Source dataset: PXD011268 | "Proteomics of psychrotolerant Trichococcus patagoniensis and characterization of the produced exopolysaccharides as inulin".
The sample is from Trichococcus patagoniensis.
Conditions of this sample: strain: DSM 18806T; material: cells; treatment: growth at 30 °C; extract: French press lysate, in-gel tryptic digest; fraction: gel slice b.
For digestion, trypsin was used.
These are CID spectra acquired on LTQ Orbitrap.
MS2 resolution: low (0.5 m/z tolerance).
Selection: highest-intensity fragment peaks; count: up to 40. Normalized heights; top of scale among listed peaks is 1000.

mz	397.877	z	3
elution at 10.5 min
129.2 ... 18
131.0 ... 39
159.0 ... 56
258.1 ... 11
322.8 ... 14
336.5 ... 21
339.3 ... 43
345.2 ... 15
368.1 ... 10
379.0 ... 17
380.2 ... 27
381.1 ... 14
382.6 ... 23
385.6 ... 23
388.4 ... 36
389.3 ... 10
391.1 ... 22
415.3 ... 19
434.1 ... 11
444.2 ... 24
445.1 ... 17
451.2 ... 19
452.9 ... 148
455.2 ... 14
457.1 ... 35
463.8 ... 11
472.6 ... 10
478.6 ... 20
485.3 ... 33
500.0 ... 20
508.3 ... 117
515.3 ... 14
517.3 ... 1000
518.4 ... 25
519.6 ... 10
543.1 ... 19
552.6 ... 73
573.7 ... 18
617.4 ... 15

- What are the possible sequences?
  SAEQVM[Oxidation]INKR
Estimated confidence: 0.99
Competing matches: none

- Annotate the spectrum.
  131.0 a2
159.0 b2
452.9 y7 2+
508.3 y8-H2O 2+
517.3 y8 2+

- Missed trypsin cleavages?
  It contains 1, located after K9.

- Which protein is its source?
  LysM repeat protein (C8U37_10770, A0A2T5ILI9), residues 77 to 86.